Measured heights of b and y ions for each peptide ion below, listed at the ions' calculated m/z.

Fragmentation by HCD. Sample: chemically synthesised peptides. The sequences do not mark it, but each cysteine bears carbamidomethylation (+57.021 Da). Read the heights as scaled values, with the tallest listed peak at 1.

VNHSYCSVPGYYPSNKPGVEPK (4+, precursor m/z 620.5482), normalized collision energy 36
picco 147.113 int. 0.160 y1
picco 187.108 int. 0.040 y3^2
picco 244.166 int. 0.860 y2
picco 301.140 int. 0.030 b5^2
picco 313.679 int. 0.050 y6^2
picco 351.178 int. 0.200 b3
picco 373.208 int. 0.040 y3
picco 424.671 int. 0.030 b7^2
picco 438.210 int. 0.220 b4
picco 474.206 int. 0.070 b8^2
picco 478.264 int. 0.030 y9^2
picco 511.596 int. 0.120 y14^3
picco 526.790 int. 0.370 y10^2
picco 529.298 int. 0.070 y5
picco 601.273 int. 0.160 b5
picco 608.322 int. 0.240 y11^2
picco 626.351 int. 1.000 y6
picco 689.854 int. 0.040 y12^2
picco 718.364 int. 0.120 y13^2
picco 754.446 int. 0.130 y7
picco 761.304 int. 0.150 b6
picco 766.891 int. 0.350 y14^2
picco 848.336 int. 0.240 b7
picco 868.489 int. 0.050 y8
picco 947.404 int. 0.040 b8
picco 955.521 int. 0.150 y9
picco 1052.573 int. 0.870 y10
picco 1215.637 int. 0.090 y11
picco 1435.722 int. 0.020 y13

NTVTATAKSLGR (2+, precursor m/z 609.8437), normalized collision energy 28
picco 175.119 int. 0.030 y1
picco 216.098 int. 0.440 b2
picco 232.140 int. 0.040 y2
picco 315.166 int. 0.180 b3
picco 345.224 int. 0.030 y3
picco 366.722 int. 0.020 y7^2
picco 402.240 int. 0.050 y8^2
picco 416.214 int. 0.120 b4
picco 432.257 int. 0.170 y4
picco 452.764 int. 0.280 y9^2
picco 487.251 int. 0.030 b5
picco 502.298 int. 0.500 y10^2
picco 552.822 int. 0.190 y11^2
picco 560.352 int. 0.160 y5
picco 588.299 int. 0.040 b6
picco 631.389 int. 0.210 y6
picco 659.336 int. 0.010 b7
picco 732.436 int. 0.380 y7
picco 803.473 int. 0.390 y8
picco 874.463 int. 0.020 b9
picco 904.521 int. 1.000 y9
picco 1003.589 int. 0.300 y10
picco 1044.568 int. 0.010 b11

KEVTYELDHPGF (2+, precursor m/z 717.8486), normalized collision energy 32
picco 166.086 int. 0.291 y1
picco 258.145 int. 0.151 b2
picco 320.160 int. 1.000 y3
picco 343.169 int. 0.151 y6^2
picco 357.213 int. 0.256 b3
picco 457.219 int. 0.151 y4
picco 621.324 int. 0.105 b5
picco 685.330 int. 0.198 y6
picco 814.373 int. 0.151 y7
picco 977.436 int. 0.244 y8
picco 978.478 int. 0.314 b8
picco 1078.484 int. 0.593 y9
picco 1115.537 int. 0.523 b9
picco 1177.552 int. 0.465 y10
picco 1306.595 int. 0.302 y11

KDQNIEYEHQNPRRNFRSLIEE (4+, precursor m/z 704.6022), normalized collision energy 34
picco 148.060 int. 0.527 y1
picco 244.129 int. 0.444 b2
picco 277.103 int. 0.083 y2
picco 372.188 int. 0.167 b3
picco 486.231 int. 0.111 b4
picco 553.629 int. 0.028 y13^3
picco 582.312 int. 0.194 y9^2
picco 599.315 int. 0.833 b5
picco 642.329 int. 0.139 y15^3
picco 690.668 int. 0.028 b16^3
picco 708.889 int. 0.083 y11^2
picco 728.357 int. 0.167 b6
picco 739.698 int. 0.555 y17^3
picco 746.404 int. 0.056 y6
picco 765.910 int. 0.083 y12^2
picco 771.713 int. 0.056 b18^3
picco 777.393 int. 0.361 y18^3
picco 809.407 int. 0.167 b19^3
picco 815.407 int. 0.500 y19^3
picco 829.940 int. 0.111 y13^2
picco 858.093 int. 0.500 y20^3
picco 891.421 int. 0.305 b7
picco 893.473 int. 0.028 y7
picco 896.436 int. 1.000 y21^3
picco 898.469 int. 0.222 y14^2
picco 962.990 int. 0.111 y15^2
picco 1007.516 int. 0.028 y8
picco 1020.463 int. 0.056 b8
picco 1044.522 int. 0.139 y16^2
picco 1109.043 int. 0.139 y17^2
picco 1157.065 int. 0.056 b18^2
picco 1165.585 int. 0.056 y18^2

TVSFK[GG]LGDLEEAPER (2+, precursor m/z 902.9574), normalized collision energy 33
picco 175.119 int. 0.080 y1
picco 201.123 int. 0.130 b2
picco 288.155 int. 0.100 b3
picco 401.214 int. 0.220 y3
picco 435.224 int. 0.010 b4
picco 472.251 int. 0.230 y4
picco 601.294 int. 0.120 y5
picco 677.362 int. 0.060 b5
picco 685.849 int. 0.080 y11^2
picco 730.337 int. 0.120 y6
picco 759.383 int. 0.030 y12^2
picco 790.446 int. 0.030 b6
picco 802.899 int. 0.020 y13^2
picco 843.421 int. 0.300 y7
picco 958.448 int. 0.130 y8
picco 1015.469 int. 1.000 y9
picco 1128.553 int. 0.870 y10
picco 1370.691 int. 0.180 y11
picco 1517.759 int. 0.040 y12
picco 1604.792 int. 0.100 y13

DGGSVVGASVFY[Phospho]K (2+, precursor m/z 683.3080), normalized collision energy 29
picco 147.113 int. 0.070 y1
picco 173.056 int. 0.060 b2
picco 230.077 int. 0.070 b3
picco 317.109 int. 0.190 b4
picco 390.142 int. 0.160 y2
picco 416.178 int. 0.130 b5
picco 515.246 int. 0.050 b6
picco 537.211 int. 0.220 y3
picco 636.279 int. 0.090 y4
picco 723.311 int. 0.180 y5
picco 794.348 int. 0.150 y6
picco 851.370 int. 1.000 y7
picco 950.438 int. 0.780 y8
picco 1049.507 int. 0.140 y9
picco 1136.539 int. 0.040 y10

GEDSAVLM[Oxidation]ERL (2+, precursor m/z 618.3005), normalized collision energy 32
picco 132.102 int. 0.010 y1
picco 187.071 int. 0.450 b2
picco 288.203 int. 0.100 y2
picco 302.098 int. 0.240 b3
picco 339.186 int. 0.020 y5^2
picco 388.720 int. 0.020 y6^2
picco 389.130 int. 0.090 b4
picco 417.246 int. 0.150 y3
picco 424.239 int. 0.010 y7^2
picco 460.167 int. 0.140 b5
picco 559.236 int. 0.060 b6
picco 564.281 int. 0.410 y4
picco 677.365 int. 1.000 y5
picco 776.433 int. 0.760 y6
picco 847.471 int. 0.350 y7
picco 934.503 int. 0.290 y8
picco 1049.530 int. 0.340 y9

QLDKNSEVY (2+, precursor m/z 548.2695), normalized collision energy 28
picco 182.081 int. 1.000 y1
picco 242.150 int. 0.051 b2
picco 281.150 int. 0.282 y2
picco 408.198 int. 0.179 b7^2
picco 457.733 int. 0.115 b8^2
picco 739.362 int. 0.064 y6
picco 815.389 int. 0.474 b7
picco 854.389 int. 0.282 y7
picco 914.458 int. 0.256 b8
picco 967.473 int. 0.064 y8

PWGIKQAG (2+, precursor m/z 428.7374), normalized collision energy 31
picco 147.076 int. 0.410 y2
picco 275.135 int. 0.260 y3
picco 284.139 int. 0.810 b2
picco 341.161 int. 0.970 b3
picco 355.703 int. 0.170 b6^2
picco 391.221 int. 0.170 b7^2
picco 403.230 int. 1.000 y4
picco 454.245 int. 0.310 b4
picco 573.336 int. 0.890 y6
picco 759.415 int. 0.810 y7